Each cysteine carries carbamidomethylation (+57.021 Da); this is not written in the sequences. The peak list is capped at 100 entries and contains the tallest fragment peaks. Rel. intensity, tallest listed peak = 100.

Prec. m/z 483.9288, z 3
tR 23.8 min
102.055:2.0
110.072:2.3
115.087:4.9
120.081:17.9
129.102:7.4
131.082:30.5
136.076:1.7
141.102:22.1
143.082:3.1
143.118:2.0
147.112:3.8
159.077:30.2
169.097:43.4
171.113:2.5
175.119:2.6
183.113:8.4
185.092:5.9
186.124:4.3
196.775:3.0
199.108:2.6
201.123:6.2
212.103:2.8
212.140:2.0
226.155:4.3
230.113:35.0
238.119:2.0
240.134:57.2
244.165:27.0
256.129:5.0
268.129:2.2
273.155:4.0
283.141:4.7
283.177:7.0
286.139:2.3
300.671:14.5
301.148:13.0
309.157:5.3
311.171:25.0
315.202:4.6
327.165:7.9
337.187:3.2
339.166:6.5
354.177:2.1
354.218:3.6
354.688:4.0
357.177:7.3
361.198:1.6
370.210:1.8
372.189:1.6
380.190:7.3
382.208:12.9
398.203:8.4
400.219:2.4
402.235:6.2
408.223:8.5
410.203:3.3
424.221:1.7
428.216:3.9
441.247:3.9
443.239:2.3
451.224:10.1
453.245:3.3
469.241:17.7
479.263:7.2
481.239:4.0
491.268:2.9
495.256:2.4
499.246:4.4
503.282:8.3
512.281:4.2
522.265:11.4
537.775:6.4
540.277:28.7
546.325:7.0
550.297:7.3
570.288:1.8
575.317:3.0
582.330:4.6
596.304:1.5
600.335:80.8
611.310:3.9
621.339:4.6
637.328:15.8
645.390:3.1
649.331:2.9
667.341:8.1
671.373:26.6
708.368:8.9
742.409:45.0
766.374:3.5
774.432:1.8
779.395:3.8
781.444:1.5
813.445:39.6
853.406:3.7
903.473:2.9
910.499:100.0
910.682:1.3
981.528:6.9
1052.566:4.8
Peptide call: SAAAPAAPAAAPTSAPK [99%]
Modifications: none
Chemical formula: C63H104N18O21
Calculated monoisotopic mass: 1448.7623 Da
Mass error: +1.5 ppm
Cleavages seen: 15 of 16
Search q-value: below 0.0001
Protein: Histone H1 (SMACR_05926, A0A8S8ZTV5)
Observed mass: 1448.765 Da
Order taken from the database: S1-A2
Explained peaks:
y1	147.112
y2	244.165
y3	315.202
y4	402.235
y5	503.282
y6	600.335
y6++	300.671
y7	671.373
y8	742.409
y9	813.445
y10	910.499
y11	981.528
y11++	491.268
y12	1052.566
y13++	575.317
b2	159.077
b3	230.113
b4	301.148
b5	398.203
b6	469.241
b7	540.277
b8	637.328
b9	708.368
y1-H2O	129.102
y2-H2O	226.155
y6-H2O	582.330
b3-H2O	212.103
b4-H2O	283.141
b5-H2O	380.190
b7-H2O	522.265
a2	131.082
a4	273.155
a5	370.210
a6	441.247
a7	512.281
int. AA-CO	115.087
int. AP-CO	141.102
int. AA	143.082
int. AP	169.097
int. PT-CO	171.113
int. PT	199.108
int. SAP-H2O	238.119
int. AAP	240.134
int. SAP	256.129
int. PTS-H2O	268.129
int. PTS	286.139
int. AAAP	311.171
int. PAAP	337.187
int. APTS	357.177
int. PAAPA	408.223
int. PAAPAA	479.263

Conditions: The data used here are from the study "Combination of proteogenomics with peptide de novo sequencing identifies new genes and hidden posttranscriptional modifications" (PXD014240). The sample is from Sordaria macrospora. Experimental condition: strain: R19027 (wild type); genotype: wild type; genome: PRJNA391581; material: mycelium; time: 7 days; medium: BMM liquid medium; method: trypsin digestion, pH 8. Digestion of the proteins employed trypsin.